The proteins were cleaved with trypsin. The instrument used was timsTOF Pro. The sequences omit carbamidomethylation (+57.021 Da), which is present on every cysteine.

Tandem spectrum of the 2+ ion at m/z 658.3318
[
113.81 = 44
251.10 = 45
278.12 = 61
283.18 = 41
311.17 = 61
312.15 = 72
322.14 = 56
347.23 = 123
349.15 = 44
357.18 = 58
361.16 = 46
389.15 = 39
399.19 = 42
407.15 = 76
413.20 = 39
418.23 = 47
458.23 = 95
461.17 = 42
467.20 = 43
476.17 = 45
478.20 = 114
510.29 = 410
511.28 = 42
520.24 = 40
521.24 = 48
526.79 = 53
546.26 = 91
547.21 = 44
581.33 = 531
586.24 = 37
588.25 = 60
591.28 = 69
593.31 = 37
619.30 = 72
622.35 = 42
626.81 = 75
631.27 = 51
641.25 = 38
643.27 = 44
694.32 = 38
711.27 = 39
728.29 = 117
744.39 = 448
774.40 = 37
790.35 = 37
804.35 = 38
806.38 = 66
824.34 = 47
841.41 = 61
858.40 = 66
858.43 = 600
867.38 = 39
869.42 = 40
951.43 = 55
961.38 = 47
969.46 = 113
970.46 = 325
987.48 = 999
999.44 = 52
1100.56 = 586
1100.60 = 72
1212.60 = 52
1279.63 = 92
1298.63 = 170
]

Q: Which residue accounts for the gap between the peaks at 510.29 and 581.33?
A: gap=71.04; residue=alanine (A); residue mass=71.04

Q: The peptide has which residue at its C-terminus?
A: Lysine, K.

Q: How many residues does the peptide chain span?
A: 11 residues.

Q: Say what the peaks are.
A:
- 347.23: y3
- 510.29: y4
- 581.33: y5
- 744.39: y6
- 858.43: y7
- 987.48: y8
- 1100.56: y9
- 458.23: b4
- 841.41: y7-NH3
- 969.46: y8-H2O
- 970.46: y8-NH3
- 311.17: b3-H2O
- 312.15: b3-NH3
- 951.43: b8-H2O
- 278.12: NY internal
- 349.15: NYA internal
- 357.18: LEN internal
- 389.15: ENY-H2O internal
- 407.15: ENY internal
- 478.20: ENYA internal
- 520.24: LENY internal

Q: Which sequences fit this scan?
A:
  NTLENYAYSLK: 0.99

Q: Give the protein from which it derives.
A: Endoplasmic reticulum chaperone BiP (bip1, P36604), residues 568 to 578.

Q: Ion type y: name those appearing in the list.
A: y3, y4, y5, y6, y7, y8 and y9.

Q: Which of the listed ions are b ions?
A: b4.